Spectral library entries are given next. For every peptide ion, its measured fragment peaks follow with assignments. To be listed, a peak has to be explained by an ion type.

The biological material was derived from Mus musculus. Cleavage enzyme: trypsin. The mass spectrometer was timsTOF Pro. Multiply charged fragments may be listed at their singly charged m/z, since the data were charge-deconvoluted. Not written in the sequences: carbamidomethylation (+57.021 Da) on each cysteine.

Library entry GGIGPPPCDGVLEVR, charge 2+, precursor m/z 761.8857
403.23:5.1(y3) 615.38:3.7(y5) 672.41:6.1(y6)
947.46:5.4(y8) 1044.52:21.2(y9) 1141.57:81.9(y10)
1221.60:4.1(y11-NH3) 1238.62:100.0(y11) 1295.65:21.1(y12)
ID confidence: 99%

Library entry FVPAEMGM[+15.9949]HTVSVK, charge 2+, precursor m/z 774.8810
246.18:2.0(y2) 298.14:3.9(int. PAE) 333.21:2.6(y3)
429.18:2.3(int. PAEM) 533.33:1.9(y5) 594.28:1.8(y11-H2O²⁺)
670.38:1.5(y6) 810.45:6.0(y8-CH4SO) 874.46:3.6(y8)
1005.49:6.2(y9) 1134.54:4.5(y10) 1205.56:18.6(y11)
1284.61:5.8(y12-H2O) 1302.62:100.0(y12) 1401.68:7.3(y13)
ID confidence: 85%
Not ruled out: FVPAEM[+15.9949]GMHTVSVK, probability 15%

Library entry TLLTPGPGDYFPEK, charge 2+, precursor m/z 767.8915
187.14:1.9(a2) 215.14:4.8(b2) 328.22:10.1(b3)
373.20:10.9(y3) 411.26:3.3(b4-H2O) 424.18:6.4(int. PGPGD)
429.27:11.0(b4) 508.31:1.7(b5-H2O) 580.23:1.6(int. PGDYF)
587.24:3.1(int. PGPGDY) 683.34:9.7(y5) 798.36:1.8(y6)
855.38:3.3(y7) 952.44:17.2(y8) 1009.46:17.8(y9)
1088.50:3.5(y10-H2O) 1106.51:100.0(y10) 1189.55:1.4(y11-H2O)
1207.56:22.7(y11) 1302.63:5.1(y12-H2O) 1320.64:3.9(y12)
ID confidence: 99%

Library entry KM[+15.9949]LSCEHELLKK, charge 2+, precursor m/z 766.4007
258.18:1.6(y2-NH3) 275.21:1.8(y2) 388.29:4.6(y3)
564.24:2.5(b9-NH3²⁺) 620.79:2.2(b10-NH3²⁺) 693.35:3.8(b11²⁺)
757.89:2.1(precursor-NH3²⁺) 1056.55:1.6(y8) 1143.57:4.9(y9)
1144.51:14.0(b9) 1193.59:4.8(b10-CH4SO) 1257.59:4.0(b10)
1403.69:13.1(y11) 1531.80:100.0(precursor)
ID confidence: 99%